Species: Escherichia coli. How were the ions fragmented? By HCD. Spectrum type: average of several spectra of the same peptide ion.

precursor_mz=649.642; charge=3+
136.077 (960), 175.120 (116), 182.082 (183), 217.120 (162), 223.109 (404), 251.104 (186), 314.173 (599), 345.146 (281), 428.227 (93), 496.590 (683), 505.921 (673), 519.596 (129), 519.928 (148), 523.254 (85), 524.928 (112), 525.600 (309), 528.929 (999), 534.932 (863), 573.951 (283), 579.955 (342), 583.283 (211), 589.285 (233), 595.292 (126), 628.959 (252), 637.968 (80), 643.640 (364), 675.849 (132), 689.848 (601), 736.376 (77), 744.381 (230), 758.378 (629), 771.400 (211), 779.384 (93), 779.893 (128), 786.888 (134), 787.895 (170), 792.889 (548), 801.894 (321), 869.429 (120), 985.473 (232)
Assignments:
- 182.082: y1+
- 345.146: y2+
- 428.227: b4+
- 771.400: b7+
- 689.848: b12++
- 758.378: b13++
- 801.894: b14++
- 792.889: b14-H2O++
- 643.640: p-H2O+++
- 136.077: immonium Y
Best match: GVRDLTEHQRGEHSYY
Posterior probability: 90%
Formula: C83H123N27O28 | Intensity explained: 34% | Bonds covered: 6 of 15 | Source protein: Fe/S biogenesis protein NfuA (nfuA, P63020) | Species: Escherichia coli | Residues whose order the peaks leave open: G1-D4, L5-E7, H8-E12